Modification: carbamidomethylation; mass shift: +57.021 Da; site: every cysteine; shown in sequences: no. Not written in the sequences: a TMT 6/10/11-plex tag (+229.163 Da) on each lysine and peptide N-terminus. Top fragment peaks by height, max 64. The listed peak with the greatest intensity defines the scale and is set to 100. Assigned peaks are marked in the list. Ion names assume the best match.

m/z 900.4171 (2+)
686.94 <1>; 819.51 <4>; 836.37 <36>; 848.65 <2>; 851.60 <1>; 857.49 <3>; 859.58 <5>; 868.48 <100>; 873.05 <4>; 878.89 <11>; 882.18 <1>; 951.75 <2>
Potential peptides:
1. M[Oxidation]GQMAMGGAM[Oxidation]GINNR (prob. 15%)
2. MGQM[Oxidation]AMGGAM[Oxidation]GINNR (prob. 10%)
3. MGQMAM[Oxidation]GGAM[Oxidation]GINNR (prob. 10%)
4. M[Oxidation]GQMAM[Oxidation]GGAMGINNR (prob. 10%)
Localization is not certain.

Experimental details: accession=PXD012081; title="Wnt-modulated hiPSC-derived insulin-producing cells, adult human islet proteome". Sample species: Homo sapiens. Recorded for this sample: run type: fraction series; material: hiPSC-derived pancreatic endocrine cells and adult pancreatic islets (mixed in TMT pool); extract: basic pH reversed-phase peptide fraction. Proteins were subjected to digestion with trypsin. Fragmentation by CID; spectra measured on Orbitrap Fusion. Expect fragment mass errors of up to 0.5 m/z.